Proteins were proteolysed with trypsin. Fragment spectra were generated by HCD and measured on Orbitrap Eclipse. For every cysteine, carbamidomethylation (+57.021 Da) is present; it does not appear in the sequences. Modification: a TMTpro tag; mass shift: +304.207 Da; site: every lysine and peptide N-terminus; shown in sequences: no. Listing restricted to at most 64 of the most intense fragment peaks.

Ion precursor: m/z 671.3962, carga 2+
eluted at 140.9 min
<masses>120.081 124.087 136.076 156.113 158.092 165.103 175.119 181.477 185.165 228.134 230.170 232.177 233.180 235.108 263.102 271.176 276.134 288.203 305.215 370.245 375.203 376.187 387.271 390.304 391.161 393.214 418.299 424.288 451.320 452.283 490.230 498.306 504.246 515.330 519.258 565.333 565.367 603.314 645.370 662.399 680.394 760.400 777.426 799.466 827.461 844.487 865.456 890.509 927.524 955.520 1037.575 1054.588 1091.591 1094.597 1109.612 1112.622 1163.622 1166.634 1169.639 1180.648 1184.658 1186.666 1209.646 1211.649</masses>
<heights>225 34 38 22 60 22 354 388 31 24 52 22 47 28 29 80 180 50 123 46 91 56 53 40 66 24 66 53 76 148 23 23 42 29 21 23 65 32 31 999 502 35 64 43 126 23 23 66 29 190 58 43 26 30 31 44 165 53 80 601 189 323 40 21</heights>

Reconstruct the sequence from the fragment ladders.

A precursor at m/z 671.3962 with charge 2+ means a neutral mass of 1340.778 Da.

Start at 19.018 (water plus a proton) and follow the y series from the C-terminus:
y1 175.119: +156.101 = R
y2 288.203: +113.084 = L/I
y3 387.271: +99.068 = V
y4 515.330: +128.059 = Q
y5 662.399: +147.069 = F
y6 777.426: +115.027 = D
y7 890.509: +113.083 = L/I
Last y ion to MH+: 451.28 = F with the terminal +304.21

Here is the b series, read from the N-terminus and starting from a proton (1.007):
b1 452.283: +451.276 = F with the terminal +304.21
b2 565.367: +113.084 = L/I
b3 680.394: +115.027 = D
b4 827.461: +147.067 = F
b5 955.520: +128.059 = Q
b6 1054.588: +99.068 = V
Delta mass, final b ion to full peptide (MH+ minus water): 269.19 = a gap that could be L/I + R

The peptide assignment is FLDFQVLR, for which the calculated mass is 1340.778 Da. Caveat: nothing in these steps tells L from I.

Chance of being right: 0.99
Peak annotations:
mz,ion
120.081,immonium F
158.092,y_1-NH3+
175.119,y_1+
228.134,int. QV
235.108,int. DF-CO
263.102,int. DF
271.176,y_2-NH3+
276.134,int. FQ
288.203,y_2+
305.215,cleaved tag
370.245,y_3-NH3+
375.203,int. FQV
376.187,int. LDF
387.271,y_3+
391.161,int. DFQ
424.288,a_1+
452.283,b_1+
490.230,int. DFQV
498.306,y_4-NH3+
504.246,int. LDFQ
515.330,y_4+
565.367,b_2+
645.370,y_5-NH3+
662.399,y_5+
680.394,b_3+
760.400,y_6-NH3+
777.426,y_6+
799.466,a_4+
827.461,b_4+
890.509,y_7+
927.524,a_5+
955.520,b_5+
1054.588,b_6+